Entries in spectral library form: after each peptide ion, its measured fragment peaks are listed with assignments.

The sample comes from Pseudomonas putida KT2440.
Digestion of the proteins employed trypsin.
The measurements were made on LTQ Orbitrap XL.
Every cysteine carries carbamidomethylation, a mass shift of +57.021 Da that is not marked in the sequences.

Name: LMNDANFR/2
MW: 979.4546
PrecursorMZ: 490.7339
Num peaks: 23
72.081 11
84.081 17
86.097 100 L/I immonium
104.053 15 M immonium
110.071 10
129.102 31
130.086 9
147.112 11
169.133 80
175.119 8 y1+
217.137 66 a2+
234.144 14
245.132 9 b2+
251.151 8
452.580 28
452.912 17
454.732 2
496.250 5
507.265 19 y4+
609.836 12
622.292 12 y5+
736.335 80 y6+
867.378 17 y7+
Estimated probability: 0.99